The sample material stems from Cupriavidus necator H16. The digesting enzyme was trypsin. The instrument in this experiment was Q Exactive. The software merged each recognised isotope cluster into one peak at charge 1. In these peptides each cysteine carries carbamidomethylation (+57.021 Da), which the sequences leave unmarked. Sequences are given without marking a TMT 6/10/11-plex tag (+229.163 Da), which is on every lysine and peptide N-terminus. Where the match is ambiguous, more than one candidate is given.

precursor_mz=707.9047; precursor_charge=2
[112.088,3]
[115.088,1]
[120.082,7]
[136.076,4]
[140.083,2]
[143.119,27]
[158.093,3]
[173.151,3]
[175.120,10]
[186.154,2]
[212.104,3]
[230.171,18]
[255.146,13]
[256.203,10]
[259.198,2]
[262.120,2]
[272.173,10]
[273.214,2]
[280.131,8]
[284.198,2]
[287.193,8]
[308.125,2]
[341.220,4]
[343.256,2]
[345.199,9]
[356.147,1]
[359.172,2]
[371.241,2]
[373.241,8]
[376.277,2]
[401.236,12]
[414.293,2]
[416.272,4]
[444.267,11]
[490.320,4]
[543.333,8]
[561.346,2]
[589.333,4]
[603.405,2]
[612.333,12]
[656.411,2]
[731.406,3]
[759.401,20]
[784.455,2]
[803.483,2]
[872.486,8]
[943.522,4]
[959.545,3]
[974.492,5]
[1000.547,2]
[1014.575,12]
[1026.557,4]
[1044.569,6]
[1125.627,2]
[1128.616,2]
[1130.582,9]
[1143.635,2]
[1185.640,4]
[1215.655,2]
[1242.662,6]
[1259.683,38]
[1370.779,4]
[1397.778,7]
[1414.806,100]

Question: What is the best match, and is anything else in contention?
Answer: GNPNFLATVPR
Estimated confidence: secure
Not ruled out: none close

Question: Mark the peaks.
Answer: [(175.120, "y(1)"), (272.173, "y(2)"), (371.241, "y(3)"), (656.411, "y(6)"), (803.483, "y(7)"), (1014.575, "y(9)"), (1128.616, "y(10)"), (287.193, "b(1)"), (401.236, "b(2)"), (612.333, "b(4)"), (759.401, "b(5)"), (872.486, "b(6)"), (943.522, "b(7)"), (1044.569, "b(8)"), (1143.635, "b(9)"), (158.093, "y(1)-NH3"), (255.146, "y(2)-NH3"), (1026.557, "b(8)-H2O"), (1125.627, "b(9)-H2O"), (259.198, "a(1)"), (373.241, "a(2)"), (731.406, "a(5)"), (1414.806, "parent"), (359.172, "int. PNF"), (112.088, "imm. R-NH3"), (120.082, "imm. F"), (230.171, "tag ion")]

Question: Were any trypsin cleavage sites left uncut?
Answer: It has none.